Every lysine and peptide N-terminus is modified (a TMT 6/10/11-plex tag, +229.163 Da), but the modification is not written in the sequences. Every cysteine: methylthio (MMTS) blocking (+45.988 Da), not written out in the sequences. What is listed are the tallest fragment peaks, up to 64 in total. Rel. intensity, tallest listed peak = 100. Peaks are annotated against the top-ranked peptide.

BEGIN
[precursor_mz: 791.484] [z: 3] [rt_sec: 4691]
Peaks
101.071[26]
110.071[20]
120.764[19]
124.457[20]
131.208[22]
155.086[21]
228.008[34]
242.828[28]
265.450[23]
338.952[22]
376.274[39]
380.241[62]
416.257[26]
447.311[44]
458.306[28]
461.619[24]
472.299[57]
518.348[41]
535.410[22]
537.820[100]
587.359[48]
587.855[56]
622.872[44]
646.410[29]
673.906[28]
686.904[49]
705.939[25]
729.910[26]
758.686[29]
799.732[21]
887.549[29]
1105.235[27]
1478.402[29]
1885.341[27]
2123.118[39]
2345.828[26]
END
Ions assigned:
376.274 → y1 +K
447.311 → y2 +A
518.348 → y3 +A
646.410 → y4 +Q
887.549 → y7 +AGI
380.241 → b3^2 +KGD
472.299 → b5^2 +AL
537.820 → b6^2 +M
587.359 → b7^2 +V
622.872 → b8^2 +A
686.904 → b9^2 +Q
101.071 → immonium Q
587.855 → b7^2 13C
Ranked matches:
1. KGDALMVAQLAGIQAAK	very high
Chemical formula: C97[13C]12H189N24[15N]3O28S; Cleavages seen: 11 of 16; From protein: Molybdenum cofactor synthesis 1 (MOCS1, G1SRG7); Organism: Oryctolagus cuniculus; Observed mass: 2371.430 Da; Order taken from the database: K1-D3, A4-L5, A11-I13

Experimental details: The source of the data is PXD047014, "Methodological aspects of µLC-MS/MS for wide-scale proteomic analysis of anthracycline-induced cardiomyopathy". The origin of the sample is Oryctolagus cuniculus. The sample: strain: New Zealand White; material: left ventricular myocardium; tmt channels: daunorubicin-treated and saline control, 3 animals each. Digested with trypsin. The mass spectrometer used was Q Exactive, with HCD as the fragmentation method.